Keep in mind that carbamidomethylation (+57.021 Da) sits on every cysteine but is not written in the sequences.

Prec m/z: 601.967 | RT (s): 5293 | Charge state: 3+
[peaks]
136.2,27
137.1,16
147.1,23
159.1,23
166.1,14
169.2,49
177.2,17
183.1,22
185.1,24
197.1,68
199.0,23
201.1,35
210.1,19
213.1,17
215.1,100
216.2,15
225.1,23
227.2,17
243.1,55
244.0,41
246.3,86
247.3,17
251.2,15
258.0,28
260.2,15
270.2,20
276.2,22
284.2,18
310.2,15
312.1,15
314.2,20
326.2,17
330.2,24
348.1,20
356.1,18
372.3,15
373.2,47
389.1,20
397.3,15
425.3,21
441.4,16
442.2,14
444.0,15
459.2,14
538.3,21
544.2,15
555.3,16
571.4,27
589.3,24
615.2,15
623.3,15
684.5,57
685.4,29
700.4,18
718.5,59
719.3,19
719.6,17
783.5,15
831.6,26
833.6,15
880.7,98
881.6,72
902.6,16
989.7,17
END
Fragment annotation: 147.1 y1 +K, 276.2 y2 +E, 389.1 y3 +L, 589.3 y5 +AE, 718.5 y6 +E, 831.6 y7 +I, 989.7 y9 +SA, 373.2 b3 +DQE, 615.2 b5 +LE, 372.3 y3-NH3, 571.4 y5-H2O, 700.4 y6-H2O, 227.2 b2-NH3, 356.1 b3-NH3, 902.6 y8 or b8, 719.3 y6 13C
Putative peptide: DQELESLSAIEAELEK 99%
Modified residues: none
Intensity explained: 22%
Bond coverage: 9 of 15
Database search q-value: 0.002
Neutral mass: 1802.879 Da
Peptide ends: one end was not made by the enzyme
Order not shown by the fragments: D1-E3, L4-E5, S6-L7, S8-A9, A12-E13

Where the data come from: The enzyme used for digestion was trypsin. The spectra were recorded with HCD fragmentation. Fragment masses are of low resolution, good to about 0.5 m/z.